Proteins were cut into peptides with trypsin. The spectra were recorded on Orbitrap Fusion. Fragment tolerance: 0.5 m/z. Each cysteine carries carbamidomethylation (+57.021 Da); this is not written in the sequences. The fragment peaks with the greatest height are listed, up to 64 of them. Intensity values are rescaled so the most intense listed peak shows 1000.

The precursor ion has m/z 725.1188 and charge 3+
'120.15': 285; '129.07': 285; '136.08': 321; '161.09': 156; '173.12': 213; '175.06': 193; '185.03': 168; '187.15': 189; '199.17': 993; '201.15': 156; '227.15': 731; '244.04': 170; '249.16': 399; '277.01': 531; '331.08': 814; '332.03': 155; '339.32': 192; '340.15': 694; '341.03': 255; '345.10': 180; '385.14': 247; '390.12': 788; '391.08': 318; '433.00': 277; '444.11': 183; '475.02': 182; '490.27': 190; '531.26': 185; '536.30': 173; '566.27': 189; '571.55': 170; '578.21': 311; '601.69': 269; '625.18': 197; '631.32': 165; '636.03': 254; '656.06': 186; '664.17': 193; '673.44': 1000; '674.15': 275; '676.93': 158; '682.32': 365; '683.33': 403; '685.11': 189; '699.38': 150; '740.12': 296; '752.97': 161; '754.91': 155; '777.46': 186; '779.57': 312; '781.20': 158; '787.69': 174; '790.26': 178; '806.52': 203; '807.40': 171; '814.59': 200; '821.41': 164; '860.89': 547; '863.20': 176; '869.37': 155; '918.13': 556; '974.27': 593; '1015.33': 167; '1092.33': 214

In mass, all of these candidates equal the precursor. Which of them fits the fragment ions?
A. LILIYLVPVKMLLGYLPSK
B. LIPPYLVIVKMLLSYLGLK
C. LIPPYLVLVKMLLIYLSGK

The peptide is LILIYLVPVKMLLGYLPSK (A). In terms of matched b and y ions, the counts are 12 for A, 3 for B and 3 for C.

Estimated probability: 99%
Fragment ions: y1-H2O = 129.07 | Imm-Y = 136.08 | a2 = 199.17 | b2 = 227.15 | y3 = 331.08 | b3 = 340.15 | y4 = 444.11 | y11++ = 625.18 | y6 = 664.17 | y12++ = 673.44 | b12++ = 699.38 | y7 = 777.46 | y14++ = 779.57 | y15++ = 860.89 | y17++ = 974.27